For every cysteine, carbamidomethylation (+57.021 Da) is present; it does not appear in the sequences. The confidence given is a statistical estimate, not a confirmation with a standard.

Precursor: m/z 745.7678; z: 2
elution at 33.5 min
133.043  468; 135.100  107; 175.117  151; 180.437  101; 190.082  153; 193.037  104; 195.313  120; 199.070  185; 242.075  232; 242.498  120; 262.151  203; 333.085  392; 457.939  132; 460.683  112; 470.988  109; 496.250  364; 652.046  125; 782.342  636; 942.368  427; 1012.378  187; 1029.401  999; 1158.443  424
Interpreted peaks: {"175.117": "y1", "262.151": "y2", "496.250": "y4", "782.342": "y7", "942.368": "y8", "1029.401": "y9", "1158.443": "y10", "333.085": "b3", "1012.378": "y9-17", "133.043": "imm(C(cam))"}
Candidate: DGCESCGNDSFSR
Confidence: 0.99
Mods: only the fixed ones | Molecular formula: C55H83N19O26S2 | Theoretical neutral mass: 1489.5198 Da | Precursor error: +0.8 ppm | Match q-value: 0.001 | Precursor neutral mass: 1489.521 Da | Termini: one end was not made by the enzyme | Order not shown by the fragments: D1-C3, G7-D9, S10-F11

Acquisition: Conditions of this sample: organism: bacterioplankton community (unclassified bacteria); material: seawater, 0.2-3 µm filter fraction (free-living bacteria); setting: coastal North Sea, 1 m depth, spring phytoplankton bloom; time: sampling day 7; time of day: 9 pm (late); fraction: gel slice 19. Protease for the digest: trypsin. Measured on Q Exactive (HCD).